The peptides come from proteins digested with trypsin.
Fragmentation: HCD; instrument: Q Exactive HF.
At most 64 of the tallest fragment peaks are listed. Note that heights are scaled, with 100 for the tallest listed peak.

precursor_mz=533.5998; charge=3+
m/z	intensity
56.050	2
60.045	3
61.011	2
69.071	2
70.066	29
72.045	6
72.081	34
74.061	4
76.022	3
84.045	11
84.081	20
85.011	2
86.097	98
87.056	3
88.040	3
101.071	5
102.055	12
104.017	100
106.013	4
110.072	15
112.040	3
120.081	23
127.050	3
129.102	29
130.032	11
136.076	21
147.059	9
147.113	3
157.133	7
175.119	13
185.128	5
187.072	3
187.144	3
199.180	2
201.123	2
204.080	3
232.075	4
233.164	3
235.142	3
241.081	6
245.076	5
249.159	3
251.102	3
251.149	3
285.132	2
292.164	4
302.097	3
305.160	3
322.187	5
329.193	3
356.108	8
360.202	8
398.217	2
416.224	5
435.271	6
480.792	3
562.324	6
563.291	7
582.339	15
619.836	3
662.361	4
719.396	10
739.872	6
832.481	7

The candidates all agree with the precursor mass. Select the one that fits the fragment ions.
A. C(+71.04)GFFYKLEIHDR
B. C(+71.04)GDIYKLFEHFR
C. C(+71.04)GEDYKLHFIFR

Option C, C(+71.04)GEDYKLHFIFR.

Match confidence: 99%
Marked peaks: 86.097 [immonium L/I]; 120.081 [immonium F]; 136.076 [immonium Y]; 84.081 [immonium K-NH3]; 110.072 [immonium H]; 582.339 [y_4]; 175.119 [y_1]; 102.055 [immonium E]; 84.045 [immonium E-H2O]; 719.396 [y_5]; 147.059 [a_1]; 360.202 [y_5²⁺]; 832.481 [y_6]; 435.271 [y_3]; 562.324 [y_8²⁺]; 322.187 [y_2]; 232.075 [b_2]; 305.160 [y_2-NH3]; 480.792 [y_7²⁺]; 302.097 [int GED]; 204.080 [a_2]; 88.040 [immonium D]; 619.836 [y_9²⁺]; 398.217 [int LHF]